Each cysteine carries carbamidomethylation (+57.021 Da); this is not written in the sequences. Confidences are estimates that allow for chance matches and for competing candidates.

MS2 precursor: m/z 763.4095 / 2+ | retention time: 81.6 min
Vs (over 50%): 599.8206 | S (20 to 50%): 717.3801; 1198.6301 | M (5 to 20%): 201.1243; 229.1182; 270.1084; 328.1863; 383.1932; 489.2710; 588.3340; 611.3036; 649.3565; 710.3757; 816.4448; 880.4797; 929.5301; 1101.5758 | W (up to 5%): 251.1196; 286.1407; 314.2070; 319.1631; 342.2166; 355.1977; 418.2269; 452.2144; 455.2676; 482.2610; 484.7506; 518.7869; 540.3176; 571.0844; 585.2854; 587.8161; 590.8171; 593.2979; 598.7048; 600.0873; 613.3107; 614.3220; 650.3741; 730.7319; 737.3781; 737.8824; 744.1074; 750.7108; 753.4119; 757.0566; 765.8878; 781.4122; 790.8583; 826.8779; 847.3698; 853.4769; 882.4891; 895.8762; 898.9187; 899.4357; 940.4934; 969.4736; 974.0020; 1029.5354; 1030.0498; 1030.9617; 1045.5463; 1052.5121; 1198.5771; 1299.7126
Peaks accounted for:
319.16	y3 +GDK
418.23	y4 +V
489.27	y5 +A
588.33	y6 +V
717.38	y7 +E
816.44	y8 +V
929.53	y9 +I
1101.58	y11 +GD
1198.63	y12 +P
599.82	y12 2+
649.36	y13 2+ +V
229.12	b2 +DL
328.19	b3 +V
482.26	b5 +PG
710.38	b7 +DI
590.82	y12-H2O 2+
201.12	a2
270.11	internal PGD
286.14	internal GDI
383.19	internal PGDI
611.30	internal PGDIVE
Peptide: DLVPGDIVEVAVGDK
How sure: near certain
Molecular formula: C67H112N16O24
Calculated monoisotopic mass: 1524.8035 Da
Error: +0.6 ppm
Cleavages seen: 11 of 14
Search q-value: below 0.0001
Residues the ladder does not order: D1-L2, G13-K15

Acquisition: The sample material stems from Adineta vaga. The proteins had been digested by trypsin. What were the spectra measured on? timsTOF Pro.